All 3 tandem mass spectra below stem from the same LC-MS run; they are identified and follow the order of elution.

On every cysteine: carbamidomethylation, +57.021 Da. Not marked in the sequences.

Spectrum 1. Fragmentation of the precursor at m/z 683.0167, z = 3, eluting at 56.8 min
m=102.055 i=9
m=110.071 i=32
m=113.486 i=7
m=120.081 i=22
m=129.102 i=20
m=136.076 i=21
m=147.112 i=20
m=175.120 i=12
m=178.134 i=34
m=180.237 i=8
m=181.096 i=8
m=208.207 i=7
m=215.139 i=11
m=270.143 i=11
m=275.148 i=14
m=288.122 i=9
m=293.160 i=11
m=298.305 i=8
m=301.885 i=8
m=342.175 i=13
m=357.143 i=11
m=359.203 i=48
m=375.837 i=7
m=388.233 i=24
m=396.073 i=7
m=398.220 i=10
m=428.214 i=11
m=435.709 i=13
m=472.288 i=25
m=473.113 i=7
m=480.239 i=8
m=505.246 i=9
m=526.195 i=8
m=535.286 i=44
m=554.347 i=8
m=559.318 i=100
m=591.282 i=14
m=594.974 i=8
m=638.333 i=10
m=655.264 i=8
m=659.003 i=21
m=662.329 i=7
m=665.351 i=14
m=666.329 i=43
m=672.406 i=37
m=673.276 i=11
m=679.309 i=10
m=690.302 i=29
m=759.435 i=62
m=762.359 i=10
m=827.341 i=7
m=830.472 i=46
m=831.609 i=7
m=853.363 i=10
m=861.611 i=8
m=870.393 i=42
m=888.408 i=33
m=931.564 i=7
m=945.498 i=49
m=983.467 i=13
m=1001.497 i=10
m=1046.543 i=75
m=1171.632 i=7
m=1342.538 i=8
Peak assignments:
| m/z | ion |
|---|---|
| 175.120 | y(1) |
| 359.203 | y(3) |
| 472.288 | y(4) |
| 559.318 | y(5) |
| 672.406 | y(6) |
| 759.435 | y(7) |
| 830.472 | y(8) |
| 945.498 | y(9) |
| 1046.543 | y(10) |
| 428.214 | b(3) |
| 690.302 | b(5) |
| 888.408 | b(7) |
| 1001.497 | b(8) |
| 342.175 | y(3)-NH3 |
| 673.276 | b(5)-NH3 |
| 870.393 | b(7)-H2O |
| 215.139 | internal-TI |
| 102.055 | imm. E |
| 120.081 | imm. F |
Candidates, best first:
1) (+42.01)-QKEFDPTITDASLSLPSR | firm, 99%

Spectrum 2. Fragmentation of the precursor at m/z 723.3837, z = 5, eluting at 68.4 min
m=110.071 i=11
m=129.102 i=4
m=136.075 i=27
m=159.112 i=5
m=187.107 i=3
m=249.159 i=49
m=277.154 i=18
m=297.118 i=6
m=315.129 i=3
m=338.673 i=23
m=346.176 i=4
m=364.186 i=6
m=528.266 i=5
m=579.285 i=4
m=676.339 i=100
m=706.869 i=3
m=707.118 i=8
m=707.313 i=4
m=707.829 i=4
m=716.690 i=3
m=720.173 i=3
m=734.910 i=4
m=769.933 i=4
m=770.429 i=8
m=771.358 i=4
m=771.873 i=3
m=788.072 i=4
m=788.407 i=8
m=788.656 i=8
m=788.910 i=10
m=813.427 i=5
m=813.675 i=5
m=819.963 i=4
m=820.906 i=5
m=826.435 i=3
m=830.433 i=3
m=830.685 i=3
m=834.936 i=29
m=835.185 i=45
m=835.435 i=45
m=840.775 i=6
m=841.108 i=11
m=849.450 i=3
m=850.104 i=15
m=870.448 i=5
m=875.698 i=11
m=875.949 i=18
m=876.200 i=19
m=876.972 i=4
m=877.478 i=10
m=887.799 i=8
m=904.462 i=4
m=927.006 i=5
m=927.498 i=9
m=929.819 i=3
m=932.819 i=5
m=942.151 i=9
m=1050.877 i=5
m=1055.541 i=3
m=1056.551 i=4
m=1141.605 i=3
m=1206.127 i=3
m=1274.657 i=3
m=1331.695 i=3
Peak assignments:
| m/z | ion |
|---|---|
| 579.285 | y(5) |
| 676.339 | y(6) |
| 338.673 | y(6)++ |
| 528.266 | y(9)++ |
| 820.906 | y(14)++ |
| 870.448 | y(15)++ |
| 929.819 | y(24)+++ |
| 1050.877 | y(27)+++ |
| 277.154 | b(2) |
| 364.186 | b(3) |
| 826.435 | b(7) |
| 830.433 | b(14)++ |
| 942.151 | b(24)+++ |
| 346.176 | b(3)-H2O |
| 249.159 | a(2) |
| 159.112 | internal-SV-CO |
| 187.107 | internal-SV |
| 110.071 | imm. H |
| 136.075 | imm. Y |
Candidates, best first:
1) LYSVSYLLKDKGEYTLVVKWGDEHIPGSPYR | good, 90%

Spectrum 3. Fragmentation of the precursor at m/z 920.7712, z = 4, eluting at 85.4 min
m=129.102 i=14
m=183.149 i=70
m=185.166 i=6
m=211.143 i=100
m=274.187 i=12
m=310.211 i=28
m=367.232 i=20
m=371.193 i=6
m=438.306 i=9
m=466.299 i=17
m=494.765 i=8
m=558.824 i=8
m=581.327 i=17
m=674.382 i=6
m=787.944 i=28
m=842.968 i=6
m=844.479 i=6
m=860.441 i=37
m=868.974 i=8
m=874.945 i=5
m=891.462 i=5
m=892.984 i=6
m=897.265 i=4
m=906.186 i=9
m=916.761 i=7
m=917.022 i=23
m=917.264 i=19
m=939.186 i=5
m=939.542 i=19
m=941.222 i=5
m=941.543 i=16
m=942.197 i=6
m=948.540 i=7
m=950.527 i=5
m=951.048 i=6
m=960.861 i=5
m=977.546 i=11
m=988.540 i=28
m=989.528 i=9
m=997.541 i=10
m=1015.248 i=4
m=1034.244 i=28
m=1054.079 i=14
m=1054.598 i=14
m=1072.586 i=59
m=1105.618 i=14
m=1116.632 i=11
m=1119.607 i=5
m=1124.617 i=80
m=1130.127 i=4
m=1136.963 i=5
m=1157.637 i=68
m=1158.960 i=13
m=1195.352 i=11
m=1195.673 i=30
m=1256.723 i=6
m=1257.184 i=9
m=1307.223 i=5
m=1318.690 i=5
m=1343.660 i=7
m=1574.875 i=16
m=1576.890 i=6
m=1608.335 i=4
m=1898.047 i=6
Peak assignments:
| m/z | ion |
|---|---|
| 274.187 | y(2) |
| 674.382 | y(6) |
| 860.441 | y(8) |
| 988.540 | y(9) |
| 494.765 | y(9)++ |
| 1116.632 | y(10) |
| 558.824 | y(10)++ |
| 1574.875 | y(14) |
| 787.944 | y(14)++ |
| 844.479 | y(15)++ |
| 1130.127 | y(20)++ |
| 906.186 | y(24)+++ |
| 977.546 | y(26)+++ |
| 1015.248 | y(27)+++ |
| 1034.244 | y(28)+++ |
| 211.143 | b(2) |
| 310.211 | b(3) |
| 367.232 | b(4) |
| 466.299 | b(5) |
| 941.543 | y(17)-H2O++ |
| 183.149 | a(2) |
| 438.306 | a(5) |
Candidates, best first:
1) PLVGVNGLDVTSLRPFDLVIPFTIKKGEITGEVR | good, 90%

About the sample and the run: The biological source of the sample is Homo sapiens. Proteins were proteolysed with trypsin. Fragmentation: HCD.